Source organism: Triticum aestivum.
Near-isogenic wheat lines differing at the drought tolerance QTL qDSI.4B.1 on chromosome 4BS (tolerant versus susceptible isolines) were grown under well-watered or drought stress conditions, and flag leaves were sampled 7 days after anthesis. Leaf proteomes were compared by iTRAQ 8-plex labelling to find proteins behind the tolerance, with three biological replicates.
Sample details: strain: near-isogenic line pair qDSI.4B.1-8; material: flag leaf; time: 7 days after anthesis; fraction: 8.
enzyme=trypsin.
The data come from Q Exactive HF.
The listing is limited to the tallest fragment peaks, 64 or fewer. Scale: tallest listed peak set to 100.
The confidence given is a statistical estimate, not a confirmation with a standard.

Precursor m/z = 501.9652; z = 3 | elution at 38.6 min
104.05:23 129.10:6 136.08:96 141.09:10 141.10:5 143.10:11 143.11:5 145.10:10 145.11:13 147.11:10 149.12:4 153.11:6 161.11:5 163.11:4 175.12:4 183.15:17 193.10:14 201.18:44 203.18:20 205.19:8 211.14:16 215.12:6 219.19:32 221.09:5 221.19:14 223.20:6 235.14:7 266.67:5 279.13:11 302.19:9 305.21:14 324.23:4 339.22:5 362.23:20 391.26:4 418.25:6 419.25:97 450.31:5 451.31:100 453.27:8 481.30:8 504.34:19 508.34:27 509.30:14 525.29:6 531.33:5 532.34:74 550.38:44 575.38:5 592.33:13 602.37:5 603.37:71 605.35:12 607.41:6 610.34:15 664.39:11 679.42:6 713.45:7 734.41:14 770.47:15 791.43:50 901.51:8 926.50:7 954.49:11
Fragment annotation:
451.31,y1
550.38,y2
713.45,y3
770.47,y4
901.51,y5
419.25,b1
532.34,b2
603.37,b3
734.41,b4
791.43,b5
954.49,b6
391.26,a1
504.34,a2
575.38,a3
926.50,a6
193.10,int. GY-28
221.09,int. GY
104.05,M immonium
136.08,Y immonium
305.21,whole tag
Interpretation: [iTRAQ8plex]-NIAMGYVK[iTRAQ8plex] (99%)
PTMs: an iTRAQ 8-plex tag on the N-terminus and an iTRAQ 8-plex tag on K8 | Formula: C54[13C]14H114N16[15N]2O17S | Monoisotopic mass: 1502.8740 Da | Precursor error: -0.2 ppm | Explained intensity: 59% | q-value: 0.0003 | Order not fixed by the main ion series: none